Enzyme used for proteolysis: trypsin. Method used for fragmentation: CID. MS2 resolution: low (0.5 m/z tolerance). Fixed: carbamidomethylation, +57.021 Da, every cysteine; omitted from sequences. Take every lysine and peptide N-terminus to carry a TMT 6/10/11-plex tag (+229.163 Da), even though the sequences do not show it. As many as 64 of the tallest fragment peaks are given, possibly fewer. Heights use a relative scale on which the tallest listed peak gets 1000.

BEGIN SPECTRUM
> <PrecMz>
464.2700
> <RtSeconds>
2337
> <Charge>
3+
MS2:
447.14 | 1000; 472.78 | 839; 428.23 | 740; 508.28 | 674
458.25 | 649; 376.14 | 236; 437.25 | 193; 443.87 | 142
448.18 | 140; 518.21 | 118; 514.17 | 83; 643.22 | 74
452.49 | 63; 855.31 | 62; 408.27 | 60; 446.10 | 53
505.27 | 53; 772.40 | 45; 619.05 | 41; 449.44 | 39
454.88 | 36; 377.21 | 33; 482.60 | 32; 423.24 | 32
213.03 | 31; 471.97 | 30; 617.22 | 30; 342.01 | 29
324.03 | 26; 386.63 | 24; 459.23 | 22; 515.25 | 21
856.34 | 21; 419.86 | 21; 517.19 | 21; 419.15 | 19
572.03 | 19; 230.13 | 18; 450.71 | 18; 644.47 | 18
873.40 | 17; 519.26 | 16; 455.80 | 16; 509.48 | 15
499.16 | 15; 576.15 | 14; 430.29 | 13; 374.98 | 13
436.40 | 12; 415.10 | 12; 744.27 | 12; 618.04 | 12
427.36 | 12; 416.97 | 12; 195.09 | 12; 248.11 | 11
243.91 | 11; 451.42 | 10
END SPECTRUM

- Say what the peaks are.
  376.14: y1 +K
447.14: y2 +A
518.21: y3 +A
514.17: b3 +NGI
643.22: b4 +E
772.40: b5 +E
386.63: b5++
437.25: b6++ +T
472.78: b7++ +A
508.28: b8++ +A
855.31: b6-H2O
428.23: b6-H2O++
458.25: p-H2O+++
377.21: y1 M+1
448.18: y2 M+1
519.26: y3 M+1

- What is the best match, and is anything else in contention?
  NGIEETAAK
Chance of being right: 0.99
Other candidates: -

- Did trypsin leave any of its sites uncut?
  No, none.

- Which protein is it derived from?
  Estradiol 17-beta-dehydrogenase 11 (Hsd17b11, Q9EQ06, Mus musculus), residues 71 to 79.

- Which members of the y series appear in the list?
  y1, y2 and y3.